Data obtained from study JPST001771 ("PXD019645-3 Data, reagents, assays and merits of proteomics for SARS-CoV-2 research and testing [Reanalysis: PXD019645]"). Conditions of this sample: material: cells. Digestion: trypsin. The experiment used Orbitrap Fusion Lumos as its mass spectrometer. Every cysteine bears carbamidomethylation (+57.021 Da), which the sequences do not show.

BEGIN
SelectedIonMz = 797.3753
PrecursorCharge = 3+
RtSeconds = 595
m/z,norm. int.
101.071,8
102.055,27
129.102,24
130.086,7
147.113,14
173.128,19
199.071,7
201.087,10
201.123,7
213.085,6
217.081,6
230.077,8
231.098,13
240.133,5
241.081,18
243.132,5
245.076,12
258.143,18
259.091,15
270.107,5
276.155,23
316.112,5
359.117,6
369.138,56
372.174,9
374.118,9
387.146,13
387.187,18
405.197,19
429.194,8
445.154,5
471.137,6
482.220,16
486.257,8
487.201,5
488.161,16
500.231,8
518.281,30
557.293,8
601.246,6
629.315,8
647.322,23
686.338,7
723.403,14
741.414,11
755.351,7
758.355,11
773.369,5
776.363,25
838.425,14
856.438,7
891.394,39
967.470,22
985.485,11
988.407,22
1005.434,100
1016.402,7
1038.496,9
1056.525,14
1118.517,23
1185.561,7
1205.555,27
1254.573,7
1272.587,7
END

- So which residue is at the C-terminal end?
  K = lysine.

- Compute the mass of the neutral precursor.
  It is 2389.104 Da, since (m/z − 1.00728) × 3 gives that value.

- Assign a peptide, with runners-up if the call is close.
  EEQLKIDEAESLNDEELEEK
Certainty: firm, 99%

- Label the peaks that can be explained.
  Q immonium = 101.071; a1 = 102.055; y1-H2O = 129.102; y1-NH3 = 130.086; y1 = 147.113; int SL-CO = 173.128; int ES-H2O = 199.071; int EA = 201.087; int SL = 201.123; int ES = 217.081; int ND = 230.077; a2 = 231.098; b2-H2O = 241.081; int EL = 243.132; int DE = 245.076; y2-H2O = 258.143; b2 = 259.091; y2 = 276.155; int DEA = 316.112; int NDE = 359.117; b3-H2O = 369.138; int EEL = 372.174; int DEE = 374.118; b3 = 387.146; y3-H2O = 387.187; y3 = 405.197; int IDEA = 429.194; int DEAE = 445.154; b4-H2O = 482.220; int KIDE = 486.257; int DEEL = 487.201; int NDEE = 488.161; b4 = 500.231; y4 = 518.281; y5-H2O = 629.315; y5 = 647.322; b6-H2O = 723.403; b6 = 741.414; y6-H2O = 758.355; y6 = 776.363; b7-H2O = 838.425; b7 = 856.438; y7 = 891.394; b8-H2O = 967.470; b8 = 985.485; y8-NH3 = 988.407; y8 = 1005.434; b9-H2O = 1038.496; b9 = 1056.525; y9 = 1118.517; b10 = 1185.561; y10 = 1205.555; b11-H2O = 1254.573; b11 = 1272.587

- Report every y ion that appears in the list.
  y1, y2, y3, y4, y5, y6, y7, y8, y9 and y10.